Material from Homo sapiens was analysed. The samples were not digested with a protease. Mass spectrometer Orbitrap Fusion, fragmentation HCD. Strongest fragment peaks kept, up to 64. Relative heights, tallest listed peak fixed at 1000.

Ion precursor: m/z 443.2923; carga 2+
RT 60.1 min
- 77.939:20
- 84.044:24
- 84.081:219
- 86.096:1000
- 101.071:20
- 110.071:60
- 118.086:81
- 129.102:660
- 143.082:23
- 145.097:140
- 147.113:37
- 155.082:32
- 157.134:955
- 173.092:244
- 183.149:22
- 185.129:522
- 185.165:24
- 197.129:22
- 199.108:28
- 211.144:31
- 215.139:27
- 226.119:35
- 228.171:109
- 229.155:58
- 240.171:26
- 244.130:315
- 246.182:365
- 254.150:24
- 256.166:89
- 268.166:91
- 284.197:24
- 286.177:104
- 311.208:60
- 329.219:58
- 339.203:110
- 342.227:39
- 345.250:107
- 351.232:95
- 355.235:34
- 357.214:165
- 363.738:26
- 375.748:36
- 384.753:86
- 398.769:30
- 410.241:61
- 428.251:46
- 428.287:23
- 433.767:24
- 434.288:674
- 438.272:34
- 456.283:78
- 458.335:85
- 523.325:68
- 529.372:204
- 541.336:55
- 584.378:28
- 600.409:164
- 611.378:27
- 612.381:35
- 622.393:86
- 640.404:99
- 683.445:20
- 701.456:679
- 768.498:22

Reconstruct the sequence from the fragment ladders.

For precursor m/z 443.2923 and charge 2+: neutral mass 884.570 Da.

y series read C-terminus first; origin at water plus a proton (19.018):
y1 118.086: +99.068 = V
y2 246.182: +128.096 = K
y3 345.250: +99.068 = V
y4 458.335: +113.085 = L/I
y5 529.372: +71.037 = A
y6 600.409: +71.037 = A
y7 701.456: +101.047 = T
Last y ion to MH+: 184.12 = possibly A + L/I

b-ion ladder, read starting at the N-terminus, from a single proton (1.007):
b2 185.129: +184.122 = possibly A + L/I
b3 286.177: +101.048 = T
b4 357.214: +71.037 = A
b5 428.251: +71.037 = A
b6 541.336: +113.085 = L/I
b7 640.404: +99.068 = V
b8 768.498: +128.094 = K
From the last b ion up to MH+ less water: 99.07 = V

Reading, N- to C-terminus: [184.122 Da]TAALVKV (unresolved stretches are given as masses). Read L as L or I.

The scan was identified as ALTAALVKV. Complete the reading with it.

The gap of 184.122 is AL, calculated 184.121.
Total: 884.570 Da calculated, 884.570 Da from the precursor.

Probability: 99%
Marked peaks: 118.086 (y1 +V) | 246.182 (y2 +K) | 345.250 (y3 +V) | 458.335 (y4 +L) | 529.372 (y5 +A) | 600.409 (y6 +A) | 701.456 (y7 +T) | 351.232 (y7++) | 185.129 (b2 +AL) | 286.177 (b3 +T) | 357.214 (b4 +A) | 428.251 (b5 +A) | 541.336 (b6 +L) | 640.404 (b7 +V) | 768.498 (b8 +K) | 384.753 (b8++) | 228.171 (y2-H2O) | 229.155 (y2-NH3) | 683.445 (y7-H2O) | 342.227 (y7-H2O++) | 398.769 (y8-H2O++) | 268.166 (b3-H2O) | 339.203 (b4-H2O) | 410.241 (b5-H2O) | 523.325 (b6-H2O) | 622.393 (b7-H2O) | 375.748 (b8-H2O++) | 157.134 (a2) | 329.219 (a4) | 434.288 (precursor-H2O++) | 143.082 (int(AA)) | 145.097 (int(TA-CO)) | 155.082 (int(TA-H2O)) | 173.092 (int(TA)) | 197.129 (int(LT-H2O)) | 215.139 (int(LT)) | 226.119 (int(TAA-H2O)) | 244.130 (int(TAA)) | 256.166 (int(AAL)) | 284.197 (int(ALV)) | 355.235 (int(AALV)) | 84.081 (imm. K-NH3) | 86.096 (imm. L/I)